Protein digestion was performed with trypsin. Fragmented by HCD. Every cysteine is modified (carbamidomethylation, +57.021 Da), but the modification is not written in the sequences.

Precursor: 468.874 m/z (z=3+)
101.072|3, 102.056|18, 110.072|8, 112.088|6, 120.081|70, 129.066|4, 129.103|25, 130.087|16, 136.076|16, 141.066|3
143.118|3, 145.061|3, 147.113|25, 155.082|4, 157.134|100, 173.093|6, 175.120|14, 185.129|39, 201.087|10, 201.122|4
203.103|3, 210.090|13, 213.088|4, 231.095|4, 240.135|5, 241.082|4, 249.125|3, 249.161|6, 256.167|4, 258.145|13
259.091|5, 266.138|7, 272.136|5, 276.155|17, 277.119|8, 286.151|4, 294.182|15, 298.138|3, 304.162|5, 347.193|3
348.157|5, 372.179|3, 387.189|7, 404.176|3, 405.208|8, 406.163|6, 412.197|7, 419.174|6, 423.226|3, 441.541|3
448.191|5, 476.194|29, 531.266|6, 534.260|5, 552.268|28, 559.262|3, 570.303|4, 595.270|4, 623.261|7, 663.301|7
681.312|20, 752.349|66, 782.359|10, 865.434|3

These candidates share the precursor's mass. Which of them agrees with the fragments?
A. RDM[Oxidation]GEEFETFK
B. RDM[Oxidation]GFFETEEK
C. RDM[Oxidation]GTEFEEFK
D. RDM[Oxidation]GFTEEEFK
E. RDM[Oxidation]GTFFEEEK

Answer: D (RDM[Oxidation]GFTEEEFK). Matched b and y ions stand at 6 for A, 9 for B, 8 for C, 11 for D and 8 for E.

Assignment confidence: 0.99
Peak identities: immonium E at 102.056, immonium R-NH3 at 112.088, immonium F at 120.081, y1-H2O at 129.103, y1-NH3 at 130.087, y1 at 147.113, b3-H2O++ at 201.087, b3++ at 210.090, b2 at 272.136, y2 at 294.182, EEF internal at 406.163, b4-CH4SO at 412.197, b3 at 419.174, y3 at 423.226, b4 at 476.194, y4-H2O at 534.260, y4 at 552.268, b5-CH4SO at 559.262, a5 at 595.270, b5 at 623.261, y5-H2O at 663.301, y5 at 681.312, y6 at 782.359